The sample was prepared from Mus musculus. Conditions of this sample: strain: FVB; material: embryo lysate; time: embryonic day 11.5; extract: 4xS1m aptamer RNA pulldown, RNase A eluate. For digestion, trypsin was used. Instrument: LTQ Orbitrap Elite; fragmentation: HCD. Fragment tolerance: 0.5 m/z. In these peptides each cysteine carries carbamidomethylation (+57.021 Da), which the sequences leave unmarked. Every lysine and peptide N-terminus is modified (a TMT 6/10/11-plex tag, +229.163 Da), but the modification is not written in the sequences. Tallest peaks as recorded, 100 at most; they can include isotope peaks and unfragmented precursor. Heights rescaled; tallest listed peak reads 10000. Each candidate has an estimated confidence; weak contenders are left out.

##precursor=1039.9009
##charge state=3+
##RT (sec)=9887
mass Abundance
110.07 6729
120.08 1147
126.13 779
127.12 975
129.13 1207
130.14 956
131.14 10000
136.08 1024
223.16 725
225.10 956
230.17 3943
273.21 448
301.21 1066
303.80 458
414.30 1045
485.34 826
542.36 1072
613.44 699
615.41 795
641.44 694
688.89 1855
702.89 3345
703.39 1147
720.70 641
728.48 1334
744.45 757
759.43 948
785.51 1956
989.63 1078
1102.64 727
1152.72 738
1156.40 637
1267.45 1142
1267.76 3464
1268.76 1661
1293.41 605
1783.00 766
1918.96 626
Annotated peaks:
immonium H: 110.07
b11+: 1267.76
b12++: 702.89
b7+: 785.51
b11+ 13C: 1268.76
b6+: 728.48
immonium F: 120.08
b9+: 989.63
b4+: 542.36
b1+: 301.21
b2+: 414.30
immonium Y: 136.08
b13++: 759.43
b3+: 485.34
y11++: 744.45
b10+: 1152.72
a5+: 613.44
b5+: 641.44
a1+: 273.21
Sequence: AIAGVSGFGYDHLILNVEWAKPSTN (prob. 99%)
Modified residues: only the fixed ones
Chemical formula: C138[13C]8H223N33[15N]2O40
Error: +3.5 ppm
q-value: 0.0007
Protein match: Eukaryotic translation initiation factor 3 subunit G (Eif3g, Q9Z1D1)
Residues: 296-320
Measured neutral mass: 3116.681 Da